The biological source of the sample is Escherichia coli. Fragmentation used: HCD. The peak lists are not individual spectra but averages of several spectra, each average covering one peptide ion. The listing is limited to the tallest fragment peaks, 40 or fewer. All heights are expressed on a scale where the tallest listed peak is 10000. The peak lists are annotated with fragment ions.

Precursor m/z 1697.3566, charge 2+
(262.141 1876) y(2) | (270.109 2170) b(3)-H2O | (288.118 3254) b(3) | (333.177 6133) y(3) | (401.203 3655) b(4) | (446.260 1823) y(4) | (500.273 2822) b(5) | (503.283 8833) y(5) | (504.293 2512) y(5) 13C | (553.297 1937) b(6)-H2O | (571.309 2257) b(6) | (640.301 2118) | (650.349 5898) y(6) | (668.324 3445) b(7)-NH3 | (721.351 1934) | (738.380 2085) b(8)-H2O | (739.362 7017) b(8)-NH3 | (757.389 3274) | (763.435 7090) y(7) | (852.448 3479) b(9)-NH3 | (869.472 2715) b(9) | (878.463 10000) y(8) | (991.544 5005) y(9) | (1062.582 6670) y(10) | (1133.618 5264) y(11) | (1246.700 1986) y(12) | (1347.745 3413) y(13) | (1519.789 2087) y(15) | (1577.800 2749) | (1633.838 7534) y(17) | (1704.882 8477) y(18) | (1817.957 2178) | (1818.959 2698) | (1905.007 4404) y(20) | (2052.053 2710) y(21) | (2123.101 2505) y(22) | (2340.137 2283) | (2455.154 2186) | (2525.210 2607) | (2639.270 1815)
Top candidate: GTEIVANAIADSEAFSIAGGGDTLAAIDLFGIADK, near certain
PTMs: none
Molecular formula: C149H237N37O53
Calculated mass: 3392.6987 Da
Backbone bonds with an ion: 23 of 34
Organism: Escherichia coli
Stretches of unproven order: G1-E3, N7-I9, A10-E13, S16-I17, G21-D22, D34-K35